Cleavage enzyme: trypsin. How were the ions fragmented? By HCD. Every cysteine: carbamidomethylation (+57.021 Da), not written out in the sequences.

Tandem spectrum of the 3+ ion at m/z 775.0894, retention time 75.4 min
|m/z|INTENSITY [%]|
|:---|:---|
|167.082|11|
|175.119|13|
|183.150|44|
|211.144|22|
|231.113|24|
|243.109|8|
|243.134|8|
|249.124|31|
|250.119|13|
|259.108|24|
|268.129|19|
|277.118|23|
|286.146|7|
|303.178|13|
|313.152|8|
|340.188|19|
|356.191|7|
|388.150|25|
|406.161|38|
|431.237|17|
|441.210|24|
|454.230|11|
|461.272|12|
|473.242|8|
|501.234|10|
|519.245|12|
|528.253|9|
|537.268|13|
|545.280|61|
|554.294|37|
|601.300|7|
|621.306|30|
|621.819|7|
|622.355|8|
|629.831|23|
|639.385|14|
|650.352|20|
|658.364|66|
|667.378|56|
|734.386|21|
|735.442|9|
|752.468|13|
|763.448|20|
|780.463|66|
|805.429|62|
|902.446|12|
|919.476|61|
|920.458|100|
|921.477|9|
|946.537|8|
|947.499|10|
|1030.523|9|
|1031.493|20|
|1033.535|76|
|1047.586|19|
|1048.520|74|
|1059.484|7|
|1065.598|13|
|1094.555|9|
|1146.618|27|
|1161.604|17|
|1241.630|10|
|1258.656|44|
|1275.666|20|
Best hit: LPTNQLLPSTPIENFLNQQR
Match confidence: 0.99
Chemical formula: C103H167N29O32 | Explained intensity: 60% | Bonds covered: 14 of 19 | Precursor neutral mass: 2322.246 Da
Matched peaks: y1 = 175.119, a2 = 183.150, b2 = 211.144, int. NQ = 243.109, int. IE = 243.134, y2 = 303.178, int. PTN = 313.152, int. PIE = 340.188, int. NQL = 356.191, y3 = 431.237, int. PTNQ = 441.210, int. PIEN = 454.230, y4-NH3 = 528.253, b5-NH3 = 537.268, y4 = 545.280, b5 = 554.294, int. PIENF = 601.300, y10^2 = 629.831, a6 = 639.385, b6-NH3 = 650.352, y5 = 658.364, b6 = 667.378, a7 = 752.468, b7 = 780.463, y6 = 805.429, y7-NH3 = 902.446, y7 = 919.476, b9-H2O = 946.537, y8-NH3 = 1031.493, b10-H2O = 1047.586, y8 = 1048.520, b10 = 1065.598, y9 = 1161.604, y10-NH3 = 1241.630, y10 = 1258.656